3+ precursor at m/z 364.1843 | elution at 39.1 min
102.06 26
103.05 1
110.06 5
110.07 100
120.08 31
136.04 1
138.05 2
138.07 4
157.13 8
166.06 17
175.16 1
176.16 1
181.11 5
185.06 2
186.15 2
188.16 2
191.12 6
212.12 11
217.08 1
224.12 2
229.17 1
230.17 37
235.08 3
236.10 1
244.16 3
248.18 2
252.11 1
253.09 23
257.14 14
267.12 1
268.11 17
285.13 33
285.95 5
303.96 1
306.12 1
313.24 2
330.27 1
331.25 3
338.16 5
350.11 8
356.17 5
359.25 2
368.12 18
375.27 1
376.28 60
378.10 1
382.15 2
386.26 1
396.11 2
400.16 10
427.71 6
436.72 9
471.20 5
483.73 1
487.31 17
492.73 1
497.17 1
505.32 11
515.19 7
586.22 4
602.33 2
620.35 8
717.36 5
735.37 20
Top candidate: AFHDDEK[TMT6plex] [0.99]
Modifications: a TMT 6/10/11-plex tag on K7
Precursor error: +1.5 ppm
Intensity explained: 79%
Bond coverage: 5 of 6
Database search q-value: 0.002
Source protein: Albumin (ALB, P49065)
Species: Oryctolagus cuniculus
Order not shown by the fragments: A1-F2
Assigned peaks: 376.28 = y1, 505.32 = y2, 620.35 = y3, 735.37 = y4, 436.72 = y5²⁺, 356.17 = b3, 471.20 = b4, 236.10 = b4²⁺, 586.22 = b5, 359.25 = y1-NH3, 487.31 = y2-H2O, 244.16 = y2-H2O²⁺, 602.33 = y3-H2O, 717.36 = y4-H2O, 427.71 = y5-H2O²⁺, 338.16 = b3-H2O, 191.12 = a2, 253.09 = internal HD, 257.14 = internal FH-CO, 285.13 = internal FH, 368.12 = internal HDD, 400.16 = internal FHD, 515.19 = internal FHDD, 102.06 = E immonium, 110.07 = H immonium, 120.08 = F immonium, 230.17 = cleaved tag

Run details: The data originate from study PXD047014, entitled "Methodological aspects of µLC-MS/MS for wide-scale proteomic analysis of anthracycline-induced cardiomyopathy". The sample material stems from Oryctolagus cuniculus. Recorded for this sample: strain: New Zealand White; material: left ventricular myocardium; tmt channels: daunorubicin-treated and saline control, 3 animals each. Digest: trypsin. Spectra were acquired by HCD fragmentation; the instrument was Q Exactive.